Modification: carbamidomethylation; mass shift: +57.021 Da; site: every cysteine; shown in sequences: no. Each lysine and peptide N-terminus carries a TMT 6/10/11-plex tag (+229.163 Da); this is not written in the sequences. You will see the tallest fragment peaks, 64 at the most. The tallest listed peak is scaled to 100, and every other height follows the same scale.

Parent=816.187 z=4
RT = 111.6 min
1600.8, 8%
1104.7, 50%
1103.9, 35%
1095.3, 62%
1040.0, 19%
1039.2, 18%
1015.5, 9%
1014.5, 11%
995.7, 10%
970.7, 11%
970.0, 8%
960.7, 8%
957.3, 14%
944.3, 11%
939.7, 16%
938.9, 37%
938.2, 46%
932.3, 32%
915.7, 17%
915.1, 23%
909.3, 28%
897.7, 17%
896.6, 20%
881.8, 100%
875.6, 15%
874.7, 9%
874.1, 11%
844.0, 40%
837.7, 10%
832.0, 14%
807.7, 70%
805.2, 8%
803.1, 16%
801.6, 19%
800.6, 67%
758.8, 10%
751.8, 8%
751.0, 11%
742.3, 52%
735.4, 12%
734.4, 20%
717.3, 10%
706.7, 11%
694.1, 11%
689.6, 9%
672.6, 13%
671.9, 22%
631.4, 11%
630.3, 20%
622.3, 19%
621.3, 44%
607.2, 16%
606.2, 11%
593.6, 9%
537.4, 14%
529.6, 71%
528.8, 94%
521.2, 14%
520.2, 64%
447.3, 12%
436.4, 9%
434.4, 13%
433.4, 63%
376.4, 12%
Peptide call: TEAVSPTVSQLSAVFENSEPPGALTSGK (confidence 99%)
Chemical formula: C137[13C]8H235N33[15N]2O49 | Explained intensity: 47% | Bonds covered: 15 of 27 | Protein's organism: Mus musculus | Neutral mass: 3260.719 Da | Order not shown by the fragments: T1-V4, P6-V8, S9-L11, S12-A13, P20-A23, G27-K28
Marked peaks:
433.4 → y(2)+
434.4 → y(2)+ 13C
520.2 → y(3)+
521.2 → y(3)+ 13C
528.8 → y(9)++
593.6 → y(10)++
621.3 → y(4)+
622.3 → y(4)+ 13C
630.3 → b(4)+
631.4 → b(4)+ 13C
694.1 → y(12)++
717.3 → b(5)+
734.4 → y(5)+
735.4 → y(5)+ 13C
751.0 → b(13)++
800.6 → b(14)++
832.0 → y(14)++
874.1 → b(15)++
881.8 → y(15)++
938.2 → b(16)++
960.7 → y(17)++
995.7 → b(17)++
1014.5 → b(8)+
1015.5 → b(8)+ 13C
1039.2 → b(18)++
1103.9 → b(19)++

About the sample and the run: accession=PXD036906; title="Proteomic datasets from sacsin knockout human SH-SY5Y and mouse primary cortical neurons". The sample was prepared from Mus musculus. Proteolysis: trypsin. The experiment used CID for fragmentation. Fragment m/z values are accurate only to about 0.5.